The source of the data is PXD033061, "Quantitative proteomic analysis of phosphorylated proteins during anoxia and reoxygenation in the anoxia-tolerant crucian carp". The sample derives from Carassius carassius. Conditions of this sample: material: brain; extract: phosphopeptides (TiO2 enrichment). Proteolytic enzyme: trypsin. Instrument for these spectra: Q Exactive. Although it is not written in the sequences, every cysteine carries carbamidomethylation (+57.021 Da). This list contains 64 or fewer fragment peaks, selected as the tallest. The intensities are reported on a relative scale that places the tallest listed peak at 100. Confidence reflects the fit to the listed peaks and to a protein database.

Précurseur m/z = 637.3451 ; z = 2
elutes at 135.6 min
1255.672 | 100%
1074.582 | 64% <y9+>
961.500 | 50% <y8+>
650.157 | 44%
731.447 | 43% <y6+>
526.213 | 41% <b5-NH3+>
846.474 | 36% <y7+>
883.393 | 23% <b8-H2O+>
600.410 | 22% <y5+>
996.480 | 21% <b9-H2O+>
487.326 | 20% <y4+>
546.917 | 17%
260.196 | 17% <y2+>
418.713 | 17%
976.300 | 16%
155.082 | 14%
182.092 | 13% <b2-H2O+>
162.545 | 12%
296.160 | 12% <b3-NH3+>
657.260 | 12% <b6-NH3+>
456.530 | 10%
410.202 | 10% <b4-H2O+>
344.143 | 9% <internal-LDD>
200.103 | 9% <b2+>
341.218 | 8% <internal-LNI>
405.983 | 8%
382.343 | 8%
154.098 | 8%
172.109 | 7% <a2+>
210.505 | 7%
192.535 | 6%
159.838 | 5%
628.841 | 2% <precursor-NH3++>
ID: QALDDMLNILK
Confidence: confident, 99%
Modifications: none
Theoretical neutral mass: 1272.6748 Da
Observed mass: 1272.676 Da